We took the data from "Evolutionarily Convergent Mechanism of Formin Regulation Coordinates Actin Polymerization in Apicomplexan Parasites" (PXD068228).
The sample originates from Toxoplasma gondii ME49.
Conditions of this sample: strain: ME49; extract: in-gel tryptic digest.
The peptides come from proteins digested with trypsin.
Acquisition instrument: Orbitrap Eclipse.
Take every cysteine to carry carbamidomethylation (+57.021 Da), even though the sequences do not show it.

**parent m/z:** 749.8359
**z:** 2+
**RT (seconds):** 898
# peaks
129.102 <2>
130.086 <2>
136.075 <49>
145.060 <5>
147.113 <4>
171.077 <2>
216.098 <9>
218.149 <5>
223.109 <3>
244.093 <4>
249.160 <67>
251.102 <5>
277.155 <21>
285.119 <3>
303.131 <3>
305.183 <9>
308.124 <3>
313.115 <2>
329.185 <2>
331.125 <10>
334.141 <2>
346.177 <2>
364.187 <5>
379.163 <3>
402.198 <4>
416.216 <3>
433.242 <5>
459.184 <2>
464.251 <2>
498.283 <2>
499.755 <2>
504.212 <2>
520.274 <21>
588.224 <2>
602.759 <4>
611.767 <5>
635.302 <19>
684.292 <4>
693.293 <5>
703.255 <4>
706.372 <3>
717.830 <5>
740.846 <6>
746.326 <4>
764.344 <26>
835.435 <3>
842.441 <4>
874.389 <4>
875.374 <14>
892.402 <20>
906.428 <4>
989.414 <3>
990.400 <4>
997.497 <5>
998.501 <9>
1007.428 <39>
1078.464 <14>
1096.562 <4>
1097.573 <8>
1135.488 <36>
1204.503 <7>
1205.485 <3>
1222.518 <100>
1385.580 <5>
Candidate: LYSGADQEDSQSAK
Probability: 99%
Modifications: none; Elemental formula: C61H95N17O27; Calculated mass: 1497.6583 Da; Precursor mass error: -0.7 ppm; Observed mass: 1497.657 Da; Order not fixed by the main ion series: none
Fragment ions:
ion	m/z
y1-H2O	129.102
y1-NH3	130.086
imm(Y)	136.075
int. SG	145.060
y1	147.113
int. SQ	216.098
y2	218.149
int. YS-CO	223.109
int. DQ	244.093
a2	249.160
int. YS	251.102
b2	277.155
int. SQS-H2O	285.119
int. SQS	303.131
y3	305.183
int. YSG	308.124
int. DSQ-H2O	313.115
int. DSQ	331.125
b3-H2O	346.177
b3	364.187
int. YSGA	379.163
y4-NH3	416.216
y4	433.242
y9++	504.212
y5	520.274
y12-H2O++	602.759
y12++	611.767
y6	635.302
y13-H2O++	684.292
y13++	693.293
y7-H2O	746.326
y7	764.344
y8-H2O	874.389
y8-NH3	875.374
y8	892.402
y9-H2O	989.414
y9-NH3	990.400
y9	1007.428
y10	1078.464
y11	1135.488
y12-H2O	1204.503
y12-NH3	1205.485
y12	1222.518
y13	1385.580